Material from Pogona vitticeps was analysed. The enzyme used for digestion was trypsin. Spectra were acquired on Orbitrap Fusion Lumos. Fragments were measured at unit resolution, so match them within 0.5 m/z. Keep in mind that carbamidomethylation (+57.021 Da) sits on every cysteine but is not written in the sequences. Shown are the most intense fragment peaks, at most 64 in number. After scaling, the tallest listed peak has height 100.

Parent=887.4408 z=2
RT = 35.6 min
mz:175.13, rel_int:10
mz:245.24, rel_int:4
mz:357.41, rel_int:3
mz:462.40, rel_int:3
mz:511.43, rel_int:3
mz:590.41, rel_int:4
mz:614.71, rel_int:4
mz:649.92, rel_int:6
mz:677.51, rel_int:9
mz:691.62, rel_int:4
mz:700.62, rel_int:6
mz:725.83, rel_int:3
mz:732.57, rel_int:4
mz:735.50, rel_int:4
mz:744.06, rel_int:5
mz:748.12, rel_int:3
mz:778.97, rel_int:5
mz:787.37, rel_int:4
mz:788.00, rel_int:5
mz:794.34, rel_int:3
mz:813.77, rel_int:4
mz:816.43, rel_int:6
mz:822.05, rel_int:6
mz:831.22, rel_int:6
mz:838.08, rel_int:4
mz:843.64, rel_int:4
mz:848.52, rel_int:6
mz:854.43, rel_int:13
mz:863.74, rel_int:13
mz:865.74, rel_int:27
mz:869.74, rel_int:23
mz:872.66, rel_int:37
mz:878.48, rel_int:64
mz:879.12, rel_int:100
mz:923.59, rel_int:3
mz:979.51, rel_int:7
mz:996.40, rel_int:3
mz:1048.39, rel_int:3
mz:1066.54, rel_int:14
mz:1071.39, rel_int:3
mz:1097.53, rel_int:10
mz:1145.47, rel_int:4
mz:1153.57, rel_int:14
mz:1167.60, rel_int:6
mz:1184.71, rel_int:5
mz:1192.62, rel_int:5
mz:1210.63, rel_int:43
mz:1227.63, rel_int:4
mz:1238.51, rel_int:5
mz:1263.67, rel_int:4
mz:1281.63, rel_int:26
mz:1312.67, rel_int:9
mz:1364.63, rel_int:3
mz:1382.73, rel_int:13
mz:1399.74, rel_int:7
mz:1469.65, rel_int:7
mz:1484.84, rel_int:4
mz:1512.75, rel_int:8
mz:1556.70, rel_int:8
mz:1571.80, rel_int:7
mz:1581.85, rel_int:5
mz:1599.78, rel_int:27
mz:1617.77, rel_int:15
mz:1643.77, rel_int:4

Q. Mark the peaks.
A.
175.13: y1 +R
462.40: y4 +SLS
590.41: y5 +Q
677.51: y6 +S
1227.63: y11
649.92: y12^2+ +A
744.06: y14^2+ +ST
787.37: y15^2+ +S
1097.53: b11
1184.71: b12 +S
1312.67: b13 +Q
1512.75: b15 +SL
1599.78: b16 +S
245.24: y2-17
816.43: y7-17
979.51: y8-17
1066.54: y9-17
1153.57: y10-17
1210.63: y11-17
1281.63: y12-17
1469.65: y14-17
1556.70: y15-17
1643.77: y16-17
923.59: b10-18
1167.60: b12-17
1581.85: b16-18
1484.84: a15
1571.80: a16
1382.73: y13-17 or b14-17
878.48: parent-18^2+

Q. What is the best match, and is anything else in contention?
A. LSSSTAGSSYRSQSLSR
Probability correct: 99%
Other contenders: none close

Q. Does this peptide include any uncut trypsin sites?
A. missed=1; after R11.